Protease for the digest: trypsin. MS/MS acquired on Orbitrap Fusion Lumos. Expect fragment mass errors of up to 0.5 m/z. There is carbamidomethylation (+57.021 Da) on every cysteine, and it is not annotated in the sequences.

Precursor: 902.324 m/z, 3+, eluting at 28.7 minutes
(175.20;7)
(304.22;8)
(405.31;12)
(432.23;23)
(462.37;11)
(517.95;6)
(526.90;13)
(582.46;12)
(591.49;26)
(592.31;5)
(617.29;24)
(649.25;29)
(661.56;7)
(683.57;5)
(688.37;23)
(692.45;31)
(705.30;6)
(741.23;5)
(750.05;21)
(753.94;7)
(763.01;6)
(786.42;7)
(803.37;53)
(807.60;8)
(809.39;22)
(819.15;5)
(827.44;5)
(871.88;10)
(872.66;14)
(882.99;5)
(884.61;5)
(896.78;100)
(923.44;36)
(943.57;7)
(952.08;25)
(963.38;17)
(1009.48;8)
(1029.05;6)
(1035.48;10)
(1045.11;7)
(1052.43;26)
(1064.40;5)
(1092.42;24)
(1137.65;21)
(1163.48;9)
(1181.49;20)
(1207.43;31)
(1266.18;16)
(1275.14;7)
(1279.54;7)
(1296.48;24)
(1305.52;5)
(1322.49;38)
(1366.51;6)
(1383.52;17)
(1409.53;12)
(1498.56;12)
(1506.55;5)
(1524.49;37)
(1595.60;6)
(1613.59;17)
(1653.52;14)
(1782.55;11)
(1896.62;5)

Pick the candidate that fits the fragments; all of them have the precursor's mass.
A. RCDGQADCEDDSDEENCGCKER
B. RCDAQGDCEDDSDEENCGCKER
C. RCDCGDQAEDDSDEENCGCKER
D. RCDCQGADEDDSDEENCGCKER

The answer is A. Compare the matched b and y ions: 44 for A, 42 for B, 38 for C and 38 for D.

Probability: 0.99
Fragment annotation: 175.20 y1 | 304.22 y2 | 649.25 y5 | 809.39 y6 | 405.31 y6^2 | 923.44 y7 | 462.37 y7^2 | 1052.43 y8 | 526.90 y8^2 | 1181.49 y9 | 591.49 y9^2 | 1296.48 y10 | 1383.52 y11 | 692.45 y11^2 | 1498.56 y12 | 750.05 y12^2 | 1613.59 y13 | 807.60 y13^2 | 871.88 y14^2 | 952.08 y15^2 | 1009.48 y16^2 | 1045.11 y17^2 | 1275.14 y21^2 | 617.29 b5 | 688.37 b6 | 803.37 b7 | 963.38 b8 | 1092.42 b9 | 1207.43 b10 | 1322.49 b11 | 1409.53 b12 | 705.30 b12^2 | 1524.49 b13 | 763.01 b13^2 | 1653.52 b14 | 827.44 b14^2 | 1782.55 b15 | 1896.62 b16 | 1029.05 b17^2 | 1035.48 y8-NH3 | 1163.48 y9-H2O | 1279.54 y10-NH3 | 1366.51 y11-NH3 | 1595.60 y13-H2O | 786.42 b7-NH3 | 1305.52 b11-NH3 | 1506.55 b13-H2O | 753.94 b13-H2O^2 | 882.99 b15-H2O^2 | 1064.40 a9 | 432.23 b3 or y3 | 1137.65 y19^2 or b19^2 | 1266.18 b21^2 or y21-H2O^2 | 896.78 p-H2O^3